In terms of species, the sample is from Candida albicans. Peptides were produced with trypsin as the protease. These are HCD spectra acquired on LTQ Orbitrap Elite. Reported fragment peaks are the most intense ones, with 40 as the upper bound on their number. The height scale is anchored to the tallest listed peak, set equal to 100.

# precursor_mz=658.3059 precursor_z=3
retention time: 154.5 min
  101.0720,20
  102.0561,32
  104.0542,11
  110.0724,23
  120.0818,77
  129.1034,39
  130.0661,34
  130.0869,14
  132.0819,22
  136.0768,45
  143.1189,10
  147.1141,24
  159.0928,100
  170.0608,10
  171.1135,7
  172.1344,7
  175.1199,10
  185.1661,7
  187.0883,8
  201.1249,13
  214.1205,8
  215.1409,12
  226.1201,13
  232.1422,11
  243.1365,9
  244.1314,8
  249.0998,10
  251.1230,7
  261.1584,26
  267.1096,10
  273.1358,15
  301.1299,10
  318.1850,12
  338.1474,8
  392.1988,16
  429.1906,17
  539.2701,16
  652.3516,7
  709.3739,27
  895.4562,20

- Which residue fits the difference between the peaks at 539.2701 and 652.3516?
  The two peaks differ by 113.0815; this matches leucine or isoleucine (L/I), residue mass 113.0841.

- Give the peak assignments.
  imm W at 159.0928, imm F at 120.0818, imm Y at 136.0768, y1-18 at 129.1034, imm E at 102.0561, y6 at 709.3739, y2 at 261.1584, y1 at 147.1141, imm Q at 101.0720, y7 at 895.4562, b3 at 429.1906, y3 at 392.1988, y4 at 539.2701, a2 at 273.1358, y1-17 at 130.0869, internal GLF at 318.1850, internal LE-28 at 215.1409, imm M at 104.0542, b2 at 301.1299, internal GL-28 at 143.1189, internal LE at 243.1365, y2-17 at 244.1314, internal GL at 171.1135, y5 at 652.3516

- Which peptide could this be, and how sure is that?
  NWQYEDLEWGLFMNK (prob. 0.99)

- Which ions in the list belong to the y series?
  y1, y2, y3, y4, y5, y6 and y7.

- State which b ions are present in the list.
  b2 and b3.